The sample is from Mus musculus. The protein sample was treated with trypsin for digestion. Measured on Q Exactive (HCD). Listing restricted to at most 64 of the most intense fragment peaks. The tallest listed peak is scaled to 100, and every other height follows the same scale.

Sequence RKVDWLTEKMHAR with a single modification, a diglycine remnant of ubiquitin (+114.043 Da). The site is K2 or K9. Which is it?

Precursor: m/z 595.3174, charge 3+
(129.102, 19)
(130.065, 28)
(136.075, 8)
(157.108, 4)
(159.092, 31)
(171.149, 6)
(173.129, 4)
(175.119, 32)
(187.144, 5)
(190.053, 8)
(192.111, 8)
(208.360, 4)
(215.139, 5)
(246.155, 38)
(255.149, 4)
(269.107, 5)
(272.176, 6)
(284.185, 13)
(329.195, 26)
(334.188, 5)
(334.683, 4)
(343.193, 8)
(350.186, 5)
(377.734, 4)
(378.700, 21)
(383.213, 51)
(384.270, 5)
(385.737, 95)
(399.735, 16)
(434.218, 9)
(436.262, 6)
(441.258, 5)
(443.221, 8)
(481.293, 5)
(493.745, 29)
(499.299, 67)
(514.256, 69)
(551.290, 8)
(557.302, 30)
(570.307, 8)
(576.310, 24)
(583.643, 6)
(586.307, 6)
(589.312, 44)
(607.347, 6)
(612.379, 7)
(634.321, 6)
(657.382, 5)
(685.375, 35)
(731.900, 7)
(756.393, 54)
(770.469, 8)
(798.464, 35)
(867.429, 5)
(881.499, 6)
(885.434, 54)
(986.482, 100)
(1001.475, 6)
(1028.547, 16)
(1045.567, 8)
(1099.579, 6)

Judged by b4 at 499.299, y6 at 885.434 and y7 at 986.482, the fit is to K9 and not to K2. The site turns out to be K9: RKVDWLTEK[+114.0429]MHAR.

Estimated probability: 99%
Peak identities:
ion	m/z
y1	175.119
y2	246.155
y3	383.213
y3^2	192.111
y4	514.256
y5	756.393
y5^2	378.700
y6	885.434
y6^2	443.221
y7	986.482
y7^2	493.745
b3	384.270
b4	499.299
b5	685.375
b5^2	343.193
b6	798.464
b6^2	399.735
b8	1028.547
y1-18	157.108
y6-18	867.429
y6-18^2	434.218
y9-18^2	634.321
b4-18	481.293
b5-18^2	334.188
b5-17^2	334.683
b7-18	881.499
b7-18^2	441.258
a5	657.382
a6	770.469
precursor-18^3	589.312
int. LT-28	187.144
int. LT	215.139
int. MH	269.107
imm(W)	159.092